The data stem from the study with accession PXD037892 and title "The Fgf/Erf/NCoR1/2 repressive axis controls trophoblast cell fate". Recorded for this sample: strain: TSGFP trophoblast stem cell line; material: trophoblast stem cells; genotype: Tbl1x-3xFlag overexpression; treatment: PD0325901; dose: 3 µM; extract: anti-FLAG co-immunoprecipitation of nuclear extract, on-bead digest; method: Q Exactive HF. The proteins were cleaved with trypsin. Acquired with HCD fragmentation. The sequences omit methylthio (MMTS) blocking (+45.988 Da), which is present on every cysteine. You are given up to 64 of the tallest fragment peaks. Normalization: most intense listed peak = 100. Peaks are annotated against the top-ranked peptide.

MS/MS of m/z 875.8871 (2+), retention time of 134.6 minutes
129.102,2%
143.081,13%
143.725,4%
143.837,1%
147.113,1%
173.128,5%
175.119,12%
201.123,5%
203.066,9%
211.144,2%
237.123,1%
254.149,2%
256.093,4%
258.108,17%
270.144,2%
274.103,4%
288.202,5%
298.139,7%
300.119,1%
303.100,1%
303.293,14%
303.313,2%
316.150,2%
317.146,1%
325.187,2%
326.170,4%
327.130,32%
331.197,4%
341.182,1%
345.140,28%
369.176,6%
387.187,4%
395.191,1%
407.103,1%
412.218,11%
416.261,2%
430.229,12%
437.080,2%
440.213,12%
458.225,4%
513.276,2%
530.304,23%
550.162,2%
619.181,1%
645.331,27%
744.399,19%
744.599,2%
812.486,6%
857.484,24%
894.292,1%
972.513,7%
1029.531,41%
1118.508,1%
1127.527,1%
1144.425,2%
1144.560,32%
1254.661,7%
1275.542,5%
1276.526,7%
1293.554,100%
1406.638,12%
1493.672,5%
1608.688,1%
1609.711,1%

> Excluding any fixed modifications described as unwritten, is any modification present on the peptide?
No, none.

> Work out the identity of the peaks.
175.119 = y1 +R; 288.202 = y2 +I; 416.261 = y3 +Q; 530.304 = y4 +N; 645.331 = y5 +D; 744.399 = y6 +V; 857.484 = y7 +L; 972.513 = y8 +D; 1029.531 = y9 +G; 1144.560 = y10 +D; 1293.554 = y11 +C; 1406.638 = y12 +I; 1493.672 = y13 +S; 1608.688 = y14 +D; 143.081 = b2 +AA; 258.108 = b3 +D; 345.140 = b4 +S; 458.225 = b5 +I; 894.292 = b9; 513.276 = y4-NH3; 1127.527 = y10-NH3; 1275.542 = y11-H2O; 1276.526 = y11-NH3; 327.130 = b4-H2O; 440.213 = b5-H2O; 317.146 = a4; 430.229 = a5; 173.128 = internal SI-CO; 201.123 = internal SI; 203.066 = internal DS; 256.093 = internal ADS-H2O; 274.103 = internal ADS; 298.139 = internal DSI-H2O; 316.150 = internal DSI; 387.187 = internal ADSI; 437.080 = internal CDGD

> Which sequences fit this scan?
#1 AADSICDGDLVDNQIR	99%

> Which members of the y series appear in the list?
y1, y2, y3, y4, y5, y6, y7, y8, y9, y10, y11, y12, y13 and y14.

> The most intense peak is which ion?
That's y11 at m/z 1293.554, in other words the last 11 residues (CDGDLVDNQIR), charge 1+.

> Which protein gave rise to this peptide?
Replication factor C subunit 1 (Rfc1, P35601), residues 895 to 910.

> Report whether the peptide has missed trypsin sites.
There are none.